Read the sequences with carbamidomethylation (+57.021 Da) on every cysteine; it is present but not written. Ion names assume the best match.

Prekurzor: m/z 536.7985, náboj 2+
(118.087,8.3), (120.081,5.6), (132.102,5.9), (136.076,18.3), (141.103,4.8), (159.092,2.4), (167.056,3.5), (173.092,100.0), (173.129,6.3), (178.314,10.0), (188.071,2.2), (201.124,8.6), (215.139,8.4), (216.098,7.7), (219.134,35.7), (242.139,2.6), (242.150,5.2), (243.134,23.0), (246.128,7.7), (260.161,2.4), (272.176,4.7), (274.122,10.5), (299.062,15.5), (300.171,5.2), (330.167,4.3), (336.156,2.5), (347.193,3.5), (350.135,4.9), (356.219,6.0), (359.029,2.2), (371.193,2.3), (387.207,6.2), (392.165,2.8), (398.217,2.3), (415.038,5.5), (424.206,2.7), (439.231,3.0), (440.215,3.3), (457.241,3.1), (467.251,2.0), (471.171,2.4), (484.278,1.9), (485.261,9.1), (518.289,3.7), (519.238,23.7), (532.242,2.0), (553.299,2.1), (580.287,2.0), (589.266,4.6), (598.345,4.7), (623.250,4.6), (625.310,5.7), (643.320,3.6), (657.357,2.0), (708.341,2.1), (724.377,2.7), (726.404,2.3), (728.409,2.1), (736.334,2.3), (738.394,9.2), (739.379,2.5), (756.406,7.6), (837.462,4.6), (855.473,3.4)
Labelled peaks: y1 132.102, y2 260.161, y3 347.193, b2 243.134, b3 356.219, b4 485.261, b5 598.345, b6 726.404, y2-H2O 242.150, y3-NH3 330.167, y4-H2O 457.241, b4-H2O 467.251, a2 215.139
Call: LEIELQSQL
Match confidence: very strong
Error: +1.2 ppm
Matched intensity: 17%
Cleavages seen: 7 of 8
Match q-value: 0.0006
Precursor neutral mass: 1071.582 Da
Peptide ends: one end was not made by the enzyme

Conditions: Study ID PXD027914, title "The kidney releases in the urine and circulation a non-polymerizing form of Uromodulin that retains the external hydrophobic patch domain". Sample: Homo sapiens. Recorded for this sample: method: Orbitrap Fusion Lumos, chymotrypsin digest, EThcD. Cleavage enzyme: chymotrypsin. Note that fragmentation was by HCD.